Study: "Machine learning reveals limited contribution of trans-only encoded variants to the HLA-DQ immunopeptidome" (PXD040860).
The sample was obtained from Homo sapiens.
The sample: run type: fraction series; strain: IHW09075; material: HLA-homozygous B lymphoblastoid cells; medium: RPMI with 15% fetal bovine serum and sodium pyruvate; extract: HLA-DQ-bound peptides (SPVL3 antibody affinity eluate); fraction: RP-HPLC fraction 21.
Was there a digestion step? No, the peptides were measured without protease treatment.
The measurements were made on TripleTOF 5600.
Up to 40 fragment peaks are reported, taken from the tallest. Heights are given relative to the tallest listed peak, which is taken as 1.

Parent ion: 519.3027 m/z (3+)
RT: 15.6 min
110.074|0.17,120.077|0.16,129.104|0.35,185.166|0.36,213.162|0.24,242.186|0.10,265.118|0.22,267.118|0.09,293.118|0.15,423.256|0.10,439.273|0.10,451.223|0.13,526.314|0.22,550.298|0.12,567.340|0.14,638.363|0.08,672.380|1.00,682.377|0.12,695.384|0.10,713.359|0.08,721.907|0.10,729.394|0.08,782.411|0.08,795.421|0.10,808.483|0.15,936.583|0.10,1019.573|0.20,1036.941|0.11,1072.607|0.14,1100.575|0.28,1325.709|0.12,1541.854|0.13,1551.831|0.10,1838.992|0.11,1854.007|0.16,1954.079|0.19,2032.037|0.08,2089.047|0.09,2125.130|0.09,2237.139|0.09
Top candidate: LVYEAGLKPNNLKP (0.90)
Modifications: none; Elemental formula: C72H118N18O20; Precursor error: +6.0 ppm; Explained intensity: 33%; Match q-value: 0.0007; Order not fixed by the main ion series: Y3-E4, A5-K8, P9-P14
Peak annotations:
- a2+, 185.166
- b2+, 213.162
- y10++, 526.314
- y12++, 672.380
- y6+, 682.377
- y13++, 721.907
- y12-H2O+, 1325.709